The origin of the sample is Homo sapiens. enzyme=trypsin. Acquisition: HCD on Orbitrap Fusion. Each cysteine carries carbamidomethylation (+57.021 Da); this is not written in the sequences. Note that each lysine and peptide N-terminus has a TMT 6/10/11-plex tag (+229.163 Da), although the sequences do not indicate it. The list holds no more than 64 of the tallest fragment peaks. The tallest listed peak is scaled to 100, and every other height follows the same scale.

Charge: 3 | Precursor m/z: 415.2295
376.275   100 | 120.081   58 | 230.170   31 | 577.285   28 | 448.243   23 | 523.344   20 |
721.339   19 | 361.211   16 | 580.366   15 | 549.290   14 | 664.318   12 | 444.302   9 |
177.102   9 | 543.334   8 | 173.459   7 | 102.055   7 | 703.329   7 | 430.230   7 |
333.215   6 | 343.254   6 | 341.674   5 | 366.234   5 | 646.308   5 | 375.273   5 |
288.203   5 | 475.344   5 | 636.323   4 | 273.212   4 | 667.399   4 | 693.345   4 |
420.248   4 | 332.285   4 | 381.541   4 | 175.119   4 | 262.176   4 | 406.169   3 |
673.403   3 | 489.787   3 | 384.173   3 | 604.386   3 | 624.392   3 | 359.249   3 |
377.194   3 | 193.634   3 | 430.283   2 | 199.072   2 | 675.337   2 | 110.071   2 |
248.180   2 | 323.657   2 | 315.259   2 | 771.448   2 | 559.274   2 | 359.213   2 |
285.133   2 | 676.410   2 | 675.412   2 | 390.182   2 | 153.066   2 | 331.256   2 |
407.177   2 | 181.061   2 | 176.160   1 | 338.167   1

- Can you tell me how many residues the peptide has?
  7 amino acid residues.

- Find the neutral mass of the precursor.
  By the relation M = (m/z − 1.00728) × 3, M is 1242.667 Da.

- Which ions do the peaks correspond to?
  102.06 E immonium; 120.08 F immonium; 230.17 whole tag; 262.18 y2^2; 333.22 a1; 359.25 y1-17; 361.21 b1; 376.28 y1; 420.25 a2; 430.23 b2-18; 448.24 b2; 523.34 y2; 549.29 a3; 559.27 b3-18; 577.29 b3; 580.37 y3; 636.32 a4; 646.31 b4-18; 664.32 b4; 667.40 y4; 693.35 a5; 703.33 b5-18; 721.34 b5

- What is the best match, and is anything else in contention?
  MSESGFK (prob. 0.98)